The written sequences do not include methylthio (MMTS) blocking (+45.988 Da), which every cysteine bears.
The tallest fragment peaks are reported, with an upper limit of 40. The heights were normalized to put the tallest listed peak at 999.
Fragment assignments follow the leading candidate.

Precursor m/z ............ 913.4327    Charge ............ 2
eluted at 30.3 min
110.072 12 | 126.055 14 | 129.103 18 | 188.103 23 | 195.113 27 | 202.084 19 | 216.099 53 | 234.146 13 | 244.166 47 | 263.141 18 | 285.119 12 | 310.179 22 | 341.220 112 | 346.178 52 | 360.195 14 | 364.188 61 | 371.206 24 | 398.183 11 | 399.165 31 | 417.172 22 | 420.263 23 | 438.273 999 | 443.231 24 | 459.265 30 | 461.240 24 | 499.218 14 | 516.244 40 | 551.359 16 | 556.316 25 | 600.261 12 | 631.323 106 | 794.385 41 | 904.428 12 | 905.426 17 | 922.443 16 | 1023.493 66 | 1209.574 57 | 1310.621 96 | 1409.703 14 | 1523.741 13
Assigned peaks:
110.072 → H immonium
129.103 → y1-18
188.103 → a2
216.099 → b2
234.146 → y2
285.119 → b3-18
371.206 → y3
398.183 → PYH internal
399.165 → b4-18
417.172 → b4
499.218 → b5-17
516.244 → b5
600.261 → b6-17
631.323 → y5
794.385 → y6
904.428 → b8
905.426 → y7-17
922.443 → y7
1023.493 → y8
1209.574 → y9
1310.621 → y10
1409.703 → y11
1523.741 → y12
Proposed peptide: NTSNVTWTQYPYHSK [confident]
Chemical formula: C82H116N22O26
Calculated monoisotopic mass: 1824.8431 Da
Precursor mass error: +4.2 ppm
Intensity explained: 32%
Backbone bonds with an ion: 11 of 14
From protein: Small ribosomal subunit protein mS47 (EHD3, P28817)
Protein positions: 417-431
Observed mass: 1824.851 Da
Residues whose order the peaks leave open: N1-T2, P11-Y12, S14-K15

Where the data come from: Sample origin: Saccharomyces cerevisiae. Experimental condition: material: mitochondria; method: Orbitrap Exploris 480, DDA positive mode. Protein digestion was performed with trypsin.